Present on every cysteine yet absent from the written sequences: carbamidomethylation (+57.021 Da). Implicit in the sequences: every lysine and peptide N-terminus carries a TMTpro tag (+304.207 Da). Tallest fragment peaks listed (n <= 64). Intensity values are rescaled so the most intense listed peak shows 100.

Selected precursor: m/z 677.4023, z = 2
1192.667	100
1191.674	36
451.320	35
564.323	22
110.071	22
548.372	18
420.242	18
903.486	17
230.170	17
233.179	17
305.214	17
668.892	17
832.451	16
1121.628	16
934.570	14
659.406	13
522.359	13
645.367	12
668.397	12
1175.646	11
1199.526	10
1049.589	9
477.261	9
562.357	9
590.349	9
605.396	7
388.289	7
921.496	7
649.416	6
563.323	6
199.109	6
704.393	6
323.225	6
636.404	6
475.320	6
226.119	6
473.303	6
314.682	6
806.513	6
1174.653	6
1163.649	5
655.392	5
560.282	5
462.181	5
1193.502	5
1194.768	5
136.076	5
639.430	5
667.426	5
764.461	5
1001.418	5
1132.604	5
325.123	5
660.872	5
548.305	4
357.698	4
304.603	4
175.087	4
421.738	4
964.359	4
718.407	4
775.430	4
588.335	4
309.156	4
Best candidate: DGLNQAK, very likely, 95%
Mods: only the fixed ones; Chemical formula: C46[13C]14H102N12[15N]4O18; Calculated monoisotopic mass: 1352.7909 Da; Precursor mass error: -0.6 ppm; Intensity explained: 28%; Cleavages seen: 6 of 6; Protein match: Wings apart-like protein homolog (Wapl, Q65Z40); Protein positions: 340-346; Taxon: Mus musculus; Observed mass: 1352.790 Da; Order not shown by the fragments: none
Interpreted peaks: 305.214: tag ion, 420.242: b1, 451.320: y1, 477.261: b2, 522.359: y2, 562.357: a3, 590.349: b3, 668.397: parent-H2O++, 668.892: parent-NH3++, 704.393: b4, 764.461: y4, 832.451: b5, 903.486: b6, 934.570: y6

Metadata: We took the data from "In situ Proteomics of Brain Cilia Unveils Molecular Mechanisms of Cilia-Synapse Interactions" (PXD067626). The sample was sourced from Mus musculus. Recorded for this sample: extract: streptavidin-enriched biotinylated proteins; fraction: fraction 5. Digestion: trypsin. Fragmentation was done with HCD.